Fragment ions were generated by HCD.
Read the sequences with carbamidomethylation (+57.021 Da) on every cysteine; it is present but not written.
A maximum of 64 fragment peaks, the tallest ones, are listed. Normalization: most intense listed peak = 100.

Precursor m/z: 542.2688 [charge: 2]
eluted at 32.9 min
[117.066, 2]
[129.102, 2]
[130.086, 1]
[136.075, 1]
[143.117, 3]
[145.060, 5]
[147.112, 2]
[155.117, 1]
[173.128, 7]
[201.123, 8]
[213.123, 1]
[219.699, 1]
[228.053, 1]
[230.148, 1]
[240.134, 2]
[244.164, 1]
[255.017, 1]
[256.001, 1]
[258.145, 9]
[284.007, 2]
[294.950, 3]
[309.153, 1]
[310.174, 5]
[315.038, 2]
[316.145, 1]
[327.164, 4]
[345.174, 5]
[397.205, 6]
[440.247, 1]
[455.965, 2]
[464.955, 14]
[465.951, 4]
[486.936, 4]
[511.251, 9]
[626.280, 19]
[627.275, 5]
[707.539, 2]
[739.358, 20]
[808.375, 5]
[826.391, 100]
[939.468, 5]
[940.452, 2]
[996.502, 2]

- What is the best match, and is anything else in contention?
  SGISLDNSYK [0.99]

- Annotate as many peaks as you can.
  826.391: y7
739.358: y6
626.280: y5
258.145: b3
511.251: y4
201.123: int(IS)
173.128: int(IS-CO)
397.205: y3
145.060: b2
345.174: b4
310.174: y2
939.468: y8
808.375: y7-H2O
327.164: b4-H2O
129.102: y1-H2O
147.112: y1
996.502: y9
117.066: a2
240.134: b3-H2O
136.075: imm(Y)
230.148: a3
440.247: b5-H2O
130.086: y1-NH3

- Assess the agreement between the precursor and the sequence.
  With a calculated m/z of 542.2695, the error comes to -1.3 ppm.

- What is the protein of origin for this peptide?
  Caspase-3 (CASP3, P42574), residues 29 to 38.